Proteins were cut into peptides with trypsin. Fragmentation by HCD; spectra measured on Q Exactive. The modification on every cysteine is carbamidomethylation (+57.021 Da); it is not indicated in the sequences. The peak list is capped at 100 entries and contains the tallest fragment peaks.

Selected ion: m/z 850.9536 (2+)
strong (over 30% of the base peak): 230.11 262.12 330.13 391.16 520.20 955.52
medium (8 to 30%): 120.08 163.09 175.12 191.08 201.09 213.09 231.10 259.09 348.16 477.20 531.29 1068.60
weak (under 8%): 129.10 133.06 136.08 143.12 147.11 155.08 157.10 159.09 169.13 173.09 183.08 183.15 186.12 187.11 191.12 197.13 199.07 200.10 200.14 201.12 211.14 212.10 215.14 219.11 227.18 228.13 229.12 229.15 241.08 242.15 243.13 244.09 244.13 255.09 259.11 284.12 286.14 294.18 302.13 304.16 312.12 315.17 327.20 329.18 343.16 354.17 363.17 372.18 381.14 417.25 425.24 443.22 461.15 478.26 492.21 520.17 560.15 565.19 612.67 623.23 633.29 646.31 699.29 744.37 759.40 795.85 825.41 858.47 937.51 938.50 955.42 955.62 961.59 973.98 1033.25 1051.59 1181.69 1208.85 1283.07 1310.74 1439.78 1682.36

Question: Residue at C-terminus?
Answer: The residue is arginine (R).

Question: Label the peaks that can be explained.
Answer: {"y1+ +R": 175.12, "y2+ +E": 304.16, "y3+ +L": 417.25, "y4+ +N": 531.29, "y5+ +D": 646.31, "y6+ +L": 759.40, "y7+ +V": 858.47, "y8+ +P": 955.52, "y8++": 478.26, "y9+ +L": 1068.60, "y10+ +L": 1181.69, "y11+ +E": 1310.74, "y12+ +E": 1439.78, "b1+ +[Carbamyl]-F": 191.08, "b2+ +A": 262.12, "b3+ +E": 391.16, "b4+ +E": 520.20, "b5+ +L": 633.29, "y8-H2O+": 937.51, "y8-NH3+": 938.50, "b7-H2O+": 825.41, "a1+": 163.09, "a3+": 363.17, "a4+": 492.21, "int PV-CO": 169.13, "int AE-CO": 173.09, "int AE-H2O": 183.08, "int LP-CO": 183.15, "int PV": 197.13, "int NL-CO": 200.14, "int AE": 201.09, "int LD-CO": 201.12, "int LP": 211.14, "int EL-CO": 215.14, "int LL": 227.18, "int NL": 228.13, "int LD": 229.12, "int EE-CO": 231.10, "int EE-H2O": 241.08, "int EL": 243.13, "int EE": 259.09, "int AEE-H2O": 312.12, "int AEE": 330.13, "int LDN": 343.16, "int EEL-H2O": 354.17, "int EEL": 372.18, "int PVLD": 425.24, "int AEEL": 443.22, "imm. F": 120.08}

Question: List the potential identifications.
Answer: [Carbamyl]-FAEELLPVLDNLER
Confidence: 90%

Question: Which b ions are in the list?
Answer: b1, b2, b3, b4 and b5.

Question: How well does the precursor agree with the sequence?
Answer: The theoretical m/z is 850.9463, which gives an error of +8.5 ppm.

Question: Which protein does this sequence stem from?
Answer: Protein GrpE (grpE, A0A1V9JW21), residues 102 to 115.